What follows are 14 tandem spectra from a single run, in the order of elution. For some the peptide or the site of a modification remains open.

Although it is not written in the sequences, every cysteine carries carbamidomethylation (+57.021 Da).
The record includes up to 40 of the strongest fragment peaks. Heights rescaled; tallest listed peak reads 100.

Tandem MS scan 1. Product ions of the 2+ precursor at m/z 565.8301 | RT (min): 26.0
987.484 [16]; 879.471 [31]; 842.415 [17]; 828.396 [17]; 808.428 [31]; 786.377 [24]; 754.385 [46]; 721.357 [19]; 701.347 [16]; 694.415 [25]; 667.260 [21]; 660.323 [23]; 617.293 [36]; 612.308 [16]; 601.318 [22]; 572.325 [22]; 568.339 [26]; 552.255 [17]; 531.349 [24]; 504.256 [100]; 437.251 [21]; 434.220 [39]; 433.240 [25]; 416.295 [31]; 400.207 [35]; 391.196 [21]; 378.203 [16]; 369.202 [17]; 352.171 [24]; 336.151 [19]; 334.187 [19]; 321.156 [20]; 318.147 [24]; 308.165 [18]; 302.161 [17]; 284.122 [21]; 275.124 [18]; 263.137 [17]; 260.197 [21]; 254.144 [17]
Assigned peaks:
y2: 260.197
b4: 437.251
y5: 531.349
y6: 694.415
b7-H2O: 754.385
What it could be:
1) LSHVYTAVLK	0.90
Modifications: none
Calculated monoisotopic mass: 1129.6495 Da
Precursor mass error: -3.4 ppm
Matched intensity: 14%
Residues whose order the peaks leave open: L1-V4, T6-V8, L9-K10

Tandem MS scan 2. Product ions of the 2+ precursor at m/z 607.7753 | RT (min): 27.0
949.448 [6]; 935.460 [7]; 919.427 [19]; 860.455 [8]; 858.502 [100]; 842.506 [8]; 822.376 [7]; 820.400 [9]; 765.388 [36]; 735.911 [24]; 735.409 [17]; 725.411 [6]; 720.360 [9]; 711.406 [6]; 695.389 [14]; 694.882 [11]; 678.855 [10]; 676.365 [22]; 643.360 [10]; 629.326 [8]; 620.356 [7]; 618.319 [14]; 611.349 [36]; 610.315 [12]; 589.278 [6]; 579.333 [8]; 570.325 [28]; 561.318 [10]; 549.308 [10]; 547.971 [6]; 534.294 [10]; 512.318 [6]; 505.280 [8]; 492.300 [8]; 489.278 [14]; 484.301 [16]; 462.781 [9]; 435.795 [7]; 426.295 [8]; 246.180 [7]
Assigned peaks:
y5: 489.278
y6: 618.319
y7: 765.388
y9-CH4SO: 935.460
What it could be:
1) GSASM[Oxidation]FEGIGSR	0.90
Modifications: oxidation on M5
Calculated monoisotopic mass: 1213.5397 Da
Precursor mass error: -3.0 ppm
Matched intensity: 13%
Residues whose order the peaks leave open: G1-M5, G8-R12

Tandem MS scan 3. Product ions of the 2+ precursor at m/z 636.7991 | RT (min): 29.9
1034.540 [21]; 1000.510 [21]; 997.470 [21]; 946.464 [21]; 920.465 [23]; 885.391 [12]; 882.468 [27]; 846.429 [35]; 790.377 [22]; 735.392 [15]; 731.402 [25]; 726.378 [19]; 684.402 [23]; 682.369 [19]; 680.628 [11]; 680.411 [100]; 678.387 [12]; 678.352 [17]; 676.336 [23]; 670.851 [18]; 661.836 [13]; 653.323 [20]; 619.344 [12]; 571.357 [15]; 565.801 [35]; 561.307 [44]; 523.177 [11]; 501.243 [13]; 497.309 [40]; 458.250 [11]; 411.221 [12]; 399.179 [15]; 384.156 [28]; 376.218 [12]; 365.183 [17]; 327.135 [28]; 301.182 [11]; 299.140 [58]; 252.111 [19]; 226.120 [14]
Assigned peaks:
a2: 299.140
b2: 327.135
y3: 365.183
b3: 384.156
y5-CH4SO: 497.309
y5: 561.307
y6: 676.336
y7-CH4SO: 726.378
y7: 790.377
y9-CH4SO: 882.468
y9: 946.464
What it could be:
1) YYGVNDPVAM[Oxidation]K	0.99
Modifications: oxidation on M10
Calculated monoisotopic mass: 1271.5856 Da
Precursor mass error: -1.6 ppm
Matched intensity: 36%
Residues whose order the peaks leave open: P7-V8, A9-K11

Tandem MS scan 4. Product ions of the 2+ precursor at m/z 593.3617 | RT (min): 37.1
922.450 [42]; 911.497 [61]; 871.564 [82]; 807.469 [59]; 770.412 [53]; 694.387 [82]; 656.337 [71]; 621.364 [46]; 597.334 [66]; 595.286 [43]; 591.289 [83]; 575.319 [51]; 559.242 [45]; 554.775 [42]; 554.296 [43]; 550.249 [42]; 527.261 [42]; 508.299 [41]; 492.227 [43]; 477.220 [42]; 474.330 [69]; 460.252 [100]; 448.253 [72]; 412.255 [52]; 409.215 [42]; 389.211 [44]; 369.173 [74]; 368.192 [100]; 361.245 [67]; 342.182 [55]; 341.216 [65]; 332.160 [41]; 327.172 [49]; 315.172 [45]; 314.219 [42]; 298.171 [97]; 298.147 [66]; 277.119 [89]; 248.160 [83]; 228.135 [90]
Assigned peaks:
internal AVG: 228.135
y2: 248.160
y3: 361.245
b4-H2O: 368.192
b4-NH3: 369.173
y4: 474.330
b8-H2O: 694.387
b9-H2O: 807.469
y9: 871.564
What it could be:
1) QSVAVGAVIITK	0.90
Modifications: none
Calculated monoisotopic mass: 1184.7129 Da
Precursor mass error: -3.4 ppm
Matched intensity: 29%
Residues whose order the peaks leave open: Q1-V3, A4-V8, T11-K12

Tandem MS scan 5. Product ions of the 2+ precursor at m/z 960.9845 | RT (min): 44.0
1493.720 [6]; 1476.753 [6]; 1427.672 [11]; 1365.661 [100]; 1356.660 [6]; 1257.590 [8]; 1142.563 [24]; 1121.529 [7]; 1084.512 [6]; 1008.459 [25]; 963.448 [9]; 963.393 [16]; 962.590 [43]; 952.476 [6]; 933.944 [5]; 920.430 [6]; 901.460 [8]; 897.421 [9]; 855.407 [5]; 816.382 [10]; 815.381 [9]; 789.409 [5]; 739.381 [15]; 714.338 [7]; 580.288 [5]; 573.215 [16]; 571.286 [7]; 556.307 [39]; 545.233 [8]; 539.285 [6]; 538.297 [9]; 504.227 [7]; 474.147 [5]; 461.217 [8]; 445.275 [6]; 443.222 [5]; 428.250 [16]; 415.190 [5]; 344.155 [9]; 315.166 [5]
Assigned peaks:
internal VNT: 315.166
internal NTQ: 344.155
b4: 428.250
internal VNTQ: 443.222
y9++: 461.217
b5-H2O: 538.297
b5-NH3: 539.285
b5: 556.307
parent-NH3++: 952.476
y10: 1008.459
y13: 1365.661
y14: 1493.720
What it could be:
1) IVNTQPFISDDASLASSR	0.90
Modifications: none
Calculated monoisotopic mass: 1919.9589 Da
Precursor mass error: -2.3 ppm
Matched intensity: 46%
Residues whose order the peaks leave open: I1-T4, P6-I8, D10-R18

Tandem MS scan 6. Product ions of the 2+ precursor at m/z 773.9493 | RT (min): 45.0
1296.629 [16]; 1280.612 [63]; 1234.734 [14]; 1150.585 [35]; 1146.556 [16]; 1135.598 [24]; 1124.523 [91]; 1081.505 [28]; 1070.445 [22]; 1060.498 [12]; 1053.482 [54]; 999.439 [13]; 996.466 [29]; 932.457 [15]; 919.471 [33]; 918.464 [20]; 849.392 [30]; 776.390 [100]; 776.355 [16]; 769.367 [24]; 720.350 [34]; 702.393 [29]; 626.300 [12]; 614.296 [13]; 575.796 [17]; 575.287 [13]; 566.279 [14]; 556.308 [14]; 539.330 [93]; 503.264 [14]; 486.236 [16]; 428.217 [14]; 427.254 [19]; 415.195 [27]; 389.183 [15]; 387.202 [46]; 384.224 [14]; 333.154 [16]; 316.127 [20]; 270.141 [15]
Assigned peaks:
b5: 428.217
What it could be:
1) EAIGGLNLTLAHPLK	0.60

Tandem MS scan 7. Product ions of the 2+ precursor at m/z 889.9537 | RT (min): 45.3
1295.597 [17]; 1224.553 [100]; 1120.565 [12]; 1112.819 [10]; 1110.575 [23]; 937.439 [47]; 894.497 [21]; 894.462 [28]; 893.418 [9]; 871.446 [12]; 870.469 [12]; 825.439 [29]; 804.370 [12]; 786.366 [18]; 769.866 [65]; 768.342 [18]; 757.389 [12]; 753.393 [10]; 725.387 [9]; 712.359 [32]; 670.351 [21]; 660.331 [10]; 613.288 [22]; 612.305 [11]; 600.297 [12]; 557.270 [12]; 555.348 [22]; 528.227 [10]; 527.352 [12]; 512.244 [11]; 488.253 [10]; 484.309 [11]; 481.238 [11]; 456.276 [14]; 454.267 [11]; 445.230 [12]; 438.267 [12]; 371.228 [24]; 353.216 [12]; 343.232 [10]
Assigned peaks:
a4: 343.232
b4-H2O: 353.216
b4: 371.228
b5: 484.309
a6: 527.352
b6: 555.348
y11: 1224.553
y12: 1295.597
What it could be:
1) AVSLLAPVM[Oxidation]GSEITCSK	0.60

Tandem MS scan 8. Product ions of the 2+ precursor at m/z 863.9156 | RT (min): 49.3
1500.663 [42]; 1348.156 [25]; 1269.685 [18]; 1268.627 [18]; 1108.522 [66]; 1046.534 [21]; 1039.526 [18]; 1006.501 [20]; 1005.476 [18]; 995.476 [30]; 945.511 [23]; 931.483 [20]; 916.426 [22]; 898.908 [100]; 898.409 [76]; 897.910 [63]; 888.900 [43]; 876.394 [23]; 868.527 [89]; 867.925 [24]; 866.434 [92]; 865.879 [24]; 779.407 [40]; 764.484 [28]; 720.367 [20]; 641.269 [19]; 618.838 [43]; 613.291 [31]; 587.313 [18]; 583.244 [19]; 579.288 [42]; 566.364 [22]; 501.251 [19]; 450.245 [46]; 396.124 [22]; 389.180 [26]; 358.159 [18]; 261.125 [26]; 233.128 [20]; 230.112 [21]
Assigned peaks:
internal IED: 358.159
y3: 450.245
y4: 579.288
y6: 779.407
y7: 866.434
y8: 995.476
y12: 1500.663
What it could be:
1) LIEDFNESSLEFQR	0.90
Modifications: none
Calculated monoisotopic mass: 1725.8210 Da
Precursor mass error: -2.5 ppm
Matched intensity: 23%
Residues whose order the peaks leave open: E3-N6, S9-L10, F12-R14

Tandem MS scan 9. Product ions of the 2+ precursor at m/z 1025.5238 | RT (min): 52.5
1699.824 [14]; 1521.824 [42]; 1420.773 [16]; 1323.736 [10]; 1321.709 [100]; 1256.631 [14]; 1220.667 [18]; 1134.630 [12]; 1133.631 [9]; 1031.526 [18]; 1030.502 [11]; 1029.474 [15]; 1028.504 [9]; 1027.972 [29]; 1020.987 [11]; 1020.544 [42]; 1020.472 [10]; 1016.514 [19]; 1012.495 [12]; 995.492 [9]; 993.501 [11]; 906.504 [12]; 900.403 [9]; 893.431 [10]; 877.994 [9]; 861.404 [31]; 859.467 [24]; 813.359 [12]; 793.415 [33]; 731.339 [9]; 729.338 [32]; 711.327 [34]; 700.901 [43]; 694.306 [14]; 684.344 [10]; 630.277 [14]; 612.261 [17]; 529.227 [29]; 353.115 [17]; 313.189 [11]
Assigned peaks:
b5: 529.227
b6-H2O: 612.261
b6: 630.277
b7-H2O: 711.327
b7: 729.338
y7: 793.415
b8-NH3: 813.359
y16-H2O++: 859.467
b9-NH3: 900.403
y8: 906.504
b10-H2O: 1012.495
parent-H2O++: 1016.514
y9: 1020.544
b10: 1030.502
y10: 1133.631
y10 isotope: 1134.630
y11: 1220.667
y12: 1321.709
y13: 1420.773
y14: 1521.824
What it could be:
1) ANEDVTVTSINLGNNFITK	0.90
Modifications: none
Calculated monoisotopic mass: 2049.0378 Da
Precursor mass error: -2.3 ppm
Matched intensity: 62%
Residues whose order the peaks leave open: A1-V5, G13-K19

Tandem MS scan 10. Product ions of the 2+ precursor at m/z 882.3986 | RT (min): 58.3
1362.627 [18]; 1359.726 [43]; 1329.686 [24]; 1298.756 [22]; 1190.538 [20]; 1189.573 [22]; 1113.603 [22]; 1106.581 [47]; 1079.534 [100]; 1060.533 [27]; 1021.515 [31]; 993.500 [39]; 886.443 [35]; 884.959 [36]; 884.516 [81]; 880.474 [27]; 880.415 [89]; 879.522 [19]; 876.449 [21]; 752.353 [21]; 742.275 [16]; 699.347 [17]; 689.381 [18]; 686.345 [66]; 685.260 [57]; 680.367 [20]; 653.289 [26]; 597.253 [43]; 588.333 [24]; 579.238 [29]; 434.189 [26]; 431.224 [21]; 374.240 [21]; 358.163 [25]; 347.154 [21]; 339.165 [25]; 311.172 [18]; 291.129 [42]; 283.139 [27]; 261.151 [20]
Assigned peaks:
y3: 374.240
y5: 588.333
b6: 685.260
y6: 689.381
b7: 742.275
y10: 1079.534
y13-NH3: 1362.627
What it could be:
1) [Gln->pyro-Glu]-QLCDNAGFDATDVLNK	0.90
Modifications: cyclisation to pyroglutamate on the N-terminus
Calculated monoisotopic mass: 1762.7832 Da
Precursor mass error: -0.3 ppm
Matched intensity: 19%
Residues whose order the peaks leave open: Q1-A6, F8-A10, D12-V13, L14-K16

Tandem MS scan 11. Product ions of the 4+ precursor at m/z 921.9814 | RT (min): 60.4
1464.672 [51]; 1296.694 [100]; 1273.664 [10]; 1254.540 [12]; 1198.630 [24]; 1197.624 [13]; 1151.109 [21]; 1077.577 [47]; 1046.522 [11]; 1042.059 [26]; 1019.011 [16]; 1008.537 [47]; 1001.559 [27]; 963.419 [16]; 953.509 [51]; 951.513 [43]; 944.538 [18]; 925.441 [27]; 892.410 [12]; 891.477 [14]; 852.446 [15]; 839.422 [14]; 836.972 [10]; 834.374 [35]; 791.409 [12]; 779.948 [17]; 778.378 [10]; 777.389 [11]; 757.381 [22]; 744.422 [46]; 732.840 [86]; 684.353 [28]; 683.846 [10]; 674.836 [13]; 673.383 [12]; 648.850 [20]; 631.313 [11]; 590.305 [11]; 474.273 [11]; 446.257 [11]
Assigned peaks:
y4: 446.257
y6: 673.383
b7: 684.353
y7: 744.422
b9: 852.446
y18++: 891.477
y9: 944.538
b10: 951.513
y10: 1001.559
y21++: 1042.059
y22++: 1077.577
y23++: 1151.109
y26++: 1273.664
What it could be:
1) VPPSTTTPAVSTGTSFASTLPHTGLAGFGSIANIEAVK	0.90
Modifications: none
Calculated monoisotopic mass: 3683.9047 Da
Precursor mass error: -2.2 ppm
Matched intensity: 32%
Residues whose order the peaks leave open: V1-T7, P8-A9, S11-T12, G13-S15, S18-L20, P21-F28, S30-I31, N33-I34, E35-K38

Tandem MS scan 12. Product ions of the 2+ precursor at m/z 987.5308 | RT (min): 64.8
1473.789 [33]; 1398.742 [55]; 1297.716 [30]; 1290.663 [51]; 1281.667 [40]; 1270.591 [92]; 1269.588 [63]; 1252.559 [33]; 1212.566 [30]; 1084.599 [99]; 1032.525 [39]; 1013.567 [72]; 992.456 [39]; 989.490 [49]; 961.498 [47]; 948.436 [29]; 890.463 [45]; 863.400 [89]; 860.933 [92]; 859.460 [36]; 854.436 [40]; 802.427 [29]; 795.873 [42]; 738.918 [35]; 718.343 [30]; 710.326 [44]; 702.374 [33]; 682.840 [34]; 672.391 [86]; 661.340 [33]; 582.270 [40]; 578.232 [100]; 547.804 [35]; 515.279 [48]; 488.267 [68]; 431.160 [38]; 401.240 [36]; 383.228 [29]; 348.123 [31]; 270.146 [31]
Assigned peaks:
y6: 672.391
b9: 890.463
b10: 961.498
y9: 1013.567
y10: 1084.599
y13: 1297.716
What it could be:
1) EVYALTGGVAPLMPSIDLK	0.90
Modifications: none
Calculated monoisotopic mass: 1973.0544 Da
Precursor mass error: -3.7 ppm
Matched intensity: 20%
Residues whose order the peaks leave open: E1-T6, G7-V9, P11-M13, P14-K19

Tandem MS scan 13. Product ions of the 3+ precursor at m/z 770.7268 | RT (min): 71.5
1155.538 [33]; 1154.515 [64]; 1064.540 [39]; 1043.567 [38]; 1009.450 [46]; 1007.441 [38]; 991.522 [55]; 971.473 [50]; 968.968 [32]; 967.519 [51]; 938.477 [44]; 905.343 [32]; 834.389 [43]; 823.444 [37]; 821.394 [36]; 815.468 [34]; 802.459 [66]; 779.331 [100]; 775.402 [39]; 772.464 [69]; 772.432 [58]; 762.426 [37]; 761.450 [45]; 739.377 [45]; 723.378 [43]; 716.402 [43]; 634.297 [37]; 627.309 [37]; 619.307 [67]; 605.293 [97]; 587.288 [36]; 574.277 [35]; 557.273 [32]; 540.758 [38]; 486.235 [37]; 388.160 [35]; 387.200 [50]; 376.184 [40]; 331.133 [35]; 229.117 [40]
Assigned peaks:
internal DIF: 376.184
y5: 619.307
y10++: 634.297
b6: 716.402
y6: 779.331
b7: 815.468
y8: 1007.441
b9: 1043.567
y9: 1154.515
What it could be:
1) KVDYPLVLDIFDLCSEDLR	0.90
Modifications: only the fixed ones
Calculated monoisotopic mass: 2309.1613 Da
Precursor mass error: -1.2 ppm
Matched intensity: 25%
Residues whose order the peaks leave open: K1-L6, L8-D9, D12-L13, S15-R19

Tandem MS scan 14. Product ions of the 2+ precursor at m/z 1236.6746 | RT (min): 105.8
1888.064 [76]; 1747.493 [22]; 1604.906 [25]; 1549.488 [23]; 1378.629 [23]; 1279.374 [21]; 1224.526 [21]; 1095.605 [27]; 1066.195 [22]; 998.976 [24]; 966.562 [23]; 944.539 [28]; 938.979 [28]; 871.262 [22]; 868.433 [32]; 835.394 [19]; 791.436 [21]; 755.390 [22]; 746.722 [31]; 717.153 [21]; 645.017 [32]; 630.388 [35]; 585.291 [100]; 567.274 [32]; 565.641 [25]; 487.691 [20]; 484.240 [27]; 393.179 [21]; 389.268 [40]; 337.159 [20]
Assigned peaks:
b5-H2O: 567.274
b5: 585.291
y5: 630.388
b8: 868.433
y16++: 944.539
y13: 1604.906
y16: 1888.064
What it could be:
1) ELNIDPSVILTYLEELEQLLK	0.60

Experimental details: Sample origin: Arabidopsis thaliana. The study asks how the kinetochore protein KNL2 is degraded in Arabidopsis and tests the role of the APC/C ubiquitin ligase. Tagged KNL2 was affinity-purified from Arabidopsis suspension cells, and the co-purified proteins were identified by gel-based LC-MS/MS to find interaction partners, including ubiquitin-pathway proteins. Sample conditions: extract: IgG bead affinity purification, in-gel tryptic digest. The peptides result from digestion with trypsin. Run on maXis.